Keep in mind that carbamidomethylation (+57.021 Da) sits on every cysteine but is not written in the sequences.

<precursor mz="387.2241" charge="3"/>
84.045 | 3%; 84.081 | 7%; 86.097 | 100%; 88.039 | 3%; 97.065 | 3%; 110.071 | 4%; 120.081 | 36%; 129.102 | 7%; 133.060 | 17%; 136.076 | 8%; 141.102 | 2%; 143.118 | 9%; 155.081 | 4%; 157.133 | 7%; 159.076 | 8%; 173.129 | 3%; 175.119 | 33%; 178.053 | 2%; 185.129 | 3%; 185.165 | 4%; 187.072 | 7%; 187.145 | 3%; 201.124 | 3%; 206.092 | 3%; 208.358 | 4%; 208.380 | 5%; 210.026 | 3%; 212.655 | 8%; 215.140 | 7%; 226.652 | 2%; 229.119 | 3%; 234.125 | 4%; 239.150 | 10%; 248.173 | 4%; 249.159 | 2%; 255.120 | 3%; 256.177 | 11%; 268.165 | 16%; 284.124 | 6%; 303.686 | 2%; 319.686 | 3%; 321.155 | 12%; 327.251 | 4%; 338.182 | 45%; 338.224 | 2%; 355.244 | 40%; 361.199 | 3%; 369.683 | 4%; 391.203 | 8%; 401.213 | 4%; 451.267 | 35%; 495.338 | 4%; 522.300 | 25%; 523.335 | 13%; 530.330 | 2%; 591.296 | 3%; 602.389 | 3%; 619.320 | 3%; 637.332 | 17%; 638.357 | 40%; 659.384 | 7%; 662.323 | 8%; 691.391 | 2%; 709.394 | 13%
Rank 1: VRVPADALYR
Match confidence: near certain, 99%
Theoretical neutral mass: 1158.6509 Da; Precursor mass error: -0.4 ppm; Matched intensity: 76%; Bond coverage: 8 of 9; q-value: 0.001; Protein's organism: Amycolatopsis mediterranei; Measured neutral mass: 1158.650 Da; Residues the ladder does not order: V1-R2
Fragment assignments: 86.10 [imm L/I] | 88.04 [imm D] | 120.08 [b2-17^2+] | 136.08 [imm Y] | 157.13 [internal AL-28] | 159.08 [internal AD-28] | 175.12 [y1] | 185.13 [internal AL] | 187.07 [internal AD] | 226.65 [b4^2+] | 239.15 [b2-17] | 256.18 [b2] | 268.17 [internal VPA] | 284.12 [internal PAD] | 319.69 [b6^2+] | 321.16 [y2-17] | 327.25 [a3] | 338.18 [y2] | 338.22 [b3-17] | 355.24 [b3] | 451.27 [y3] | 495.34 [a5] | 522.30 [y4] | 523.34 [b5] | 619.32 [y5-18] | 637.33 [y5] | 638.36 [b6] | 691.39 [b7-18] | 709.39 [b7]

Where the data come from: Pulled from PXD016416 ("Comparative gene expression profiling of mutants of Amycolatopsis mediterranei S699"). Organism(s): Amycolatopsis mediterranei S699. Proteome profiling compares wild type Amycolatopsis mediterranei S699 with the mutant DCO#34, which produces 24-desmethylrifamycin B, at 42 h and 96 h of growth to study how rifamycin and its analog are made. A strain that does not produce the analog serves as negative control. Experimental condition: material: cells. Digested with trypsin. Run on Q Exactive.